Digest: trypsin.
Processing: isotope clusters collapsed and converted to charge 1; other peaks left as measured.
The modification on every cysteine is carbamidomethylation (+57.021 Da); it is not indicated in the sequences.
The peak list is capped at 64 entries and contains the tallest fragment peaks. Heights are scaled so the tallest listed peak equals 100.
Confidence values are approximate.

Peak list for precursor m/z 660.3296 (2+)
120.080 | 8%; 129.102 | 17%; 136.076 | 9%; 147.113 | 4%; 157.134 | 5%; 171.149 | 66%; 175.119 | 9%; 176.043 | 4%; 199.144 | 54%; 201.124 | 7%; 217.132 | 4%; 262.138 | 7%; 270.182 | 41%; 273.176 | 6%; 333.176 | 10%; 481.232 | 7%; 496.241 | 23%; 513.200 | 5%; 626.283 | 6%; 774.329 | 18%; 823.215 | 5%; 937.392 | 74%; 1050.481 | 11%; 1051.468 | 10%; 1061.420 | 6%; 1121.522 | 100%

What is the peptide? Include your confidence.
VVAIYDYYADK, probability 99%

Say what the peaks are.
y1-H2O: 129.10
imm(Y): 136.08
y1: 147.11
a2: 171.15
b2: 199.14
y2: 262.14
b3: 270.18
y3: 333.18
y4: 496.24
internal DYYA: 513.20
y6: 774.33
y7: 937.39
y8: 1050.48
y9: 1121.52

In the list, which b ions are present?
b2 and b3.

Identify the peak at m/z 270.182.
m/z 270.182 is due to b3, that is, the first 3 residues (VVA), charge 1+.

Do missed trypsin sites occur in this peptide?
None.

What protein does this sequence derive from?
SFRICE_001858 (SFRICE_001858, A0A2H1V7H1, Spodoptera frugiperda), residues 1201 to 1211 (not unique: other genes encoding it, 2).